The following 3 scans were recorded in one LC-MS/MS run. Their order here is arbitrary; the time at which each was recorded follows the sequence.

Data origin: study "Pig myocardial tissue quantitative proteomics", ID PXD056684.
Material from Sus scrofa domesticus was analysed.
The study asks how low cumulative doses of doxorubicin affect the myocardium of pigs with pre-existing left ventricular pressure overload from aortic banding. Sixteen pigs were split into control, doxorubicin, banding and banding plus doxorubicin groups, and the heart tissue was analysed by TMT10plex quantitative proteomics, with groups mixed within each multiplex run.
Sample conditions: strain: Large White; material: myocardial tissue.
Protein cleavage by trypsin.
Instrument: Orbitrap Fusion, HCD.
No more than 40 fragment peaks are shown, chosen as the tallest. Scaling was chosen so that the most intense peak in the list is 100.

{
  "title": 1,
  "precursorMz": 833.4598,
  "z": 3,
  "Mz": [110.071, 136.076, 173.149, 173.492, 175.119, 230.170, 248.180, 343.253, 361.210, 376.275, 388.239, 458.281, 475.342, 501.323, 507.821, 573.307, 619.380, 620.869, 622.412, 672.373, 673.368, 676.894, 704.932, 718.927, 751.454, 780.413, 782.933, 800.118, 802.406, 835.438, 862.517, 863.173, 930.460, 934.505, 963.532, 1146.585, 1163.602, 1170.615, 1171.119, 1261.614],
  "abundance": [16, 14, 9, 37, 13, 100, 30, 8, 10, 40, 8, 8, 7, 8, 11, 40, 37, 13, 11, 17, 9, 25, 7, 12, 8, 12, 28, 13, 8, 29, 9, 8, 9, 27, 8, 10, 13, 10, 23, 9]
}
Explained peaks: 376.275 is y1, 475.342 is y2, 622.412 is y3, 751.454 is y4, 619.380 is y6 2+, 676.894 is y7 2+, 782.933 is y9 2+, 963.532 is y12 2+, 458.281 is b1, 573.307 is b2, 672.373 is b3, 835.438 is b4, 934.505 is b5, 1146.585 is b7, 1261.614 is b8, 930.460 is b11-NH3 2+, 136.076 is Y immonium, 230.170 is intact tag
Proposed peptides:
1. [TMT6plex]-K[Succinyl]DVYVPDDK[TMT6plex]EEFVK[TMT6plex] [good, 90%]
tR = 120.9 min

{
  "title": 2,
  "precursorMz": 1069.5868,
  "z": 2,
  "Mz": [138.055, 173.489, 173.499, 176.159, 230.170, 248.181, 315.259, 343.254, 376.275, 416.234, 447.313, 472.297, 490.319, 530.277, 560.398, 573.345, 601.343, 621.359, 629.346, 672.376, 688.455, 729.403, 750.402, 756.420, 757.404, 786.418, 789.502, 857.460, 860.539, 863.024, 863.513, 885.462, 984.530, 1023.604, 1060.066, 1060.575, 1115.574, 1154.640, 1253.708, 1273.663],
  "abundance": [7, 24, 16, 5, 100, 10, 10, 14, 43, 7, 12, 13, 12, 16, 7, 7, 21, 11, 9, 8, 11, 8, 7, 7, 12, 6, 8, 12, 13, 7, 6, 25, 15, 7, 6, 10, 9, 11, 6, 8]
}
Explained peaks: 376.275 is y1, 447.313 is y2, 560.398 is y3, 688.455 is y5, 789.502 is y6, 860.539 is y7, 1023.604 is y8, 1154.640 is y9, 1253.708 is y10, 416.234 is b2, 530.277 is b3, 629.346 is b4, 757.404 is b5, 885.462 is b6, 984.530 is b7, 1115.574 is b8, 1060.575 is parent-H2O 2+, 230.170 is intact tag
Proposed peptides:
1. [TMT6plex]-GQ[Deamidated]NVQQVMYATGALAK[TMT6plex] [good, 85%]
2. [TMT6plex]-GQN[Deamidated]VQQVMYATGALAK[TMT6plex] [speculative, 10%]
tR = 140.8 min

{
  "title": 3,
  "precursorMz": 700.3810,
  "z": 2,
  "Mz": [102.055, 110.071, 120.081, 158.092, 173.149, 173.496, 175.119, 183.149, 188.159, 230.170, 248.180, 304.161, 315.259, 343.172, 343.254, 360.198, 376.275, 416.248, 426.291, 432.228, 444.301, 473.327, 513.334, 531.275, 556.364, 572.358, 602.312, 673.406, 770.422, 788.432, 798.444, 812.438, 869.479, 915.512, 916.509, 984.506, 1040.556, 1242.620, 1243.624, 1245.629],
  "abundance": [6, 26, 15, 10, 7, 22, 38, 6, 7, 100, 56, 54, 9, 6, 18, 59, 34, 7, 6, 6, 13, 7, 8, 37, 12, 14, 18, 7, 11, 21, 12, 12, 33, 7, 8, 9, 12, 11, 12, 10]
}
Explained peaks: 175.119 is y1, 360.198 is y4, 798.444 is y8, 869.479 is y9, 984.506 is y10, 416.248 is b1, 531.275 is b2, 602.312 is b3, 1040.556 is b7, 158.092 is y1-NH3, 343.172 is y4-NH3, 230.170 is intact tag
Proposed peptides:
1. [TMT6plex]-WDAPLLDGGAR [firm, 99%]
tR = 133.8 min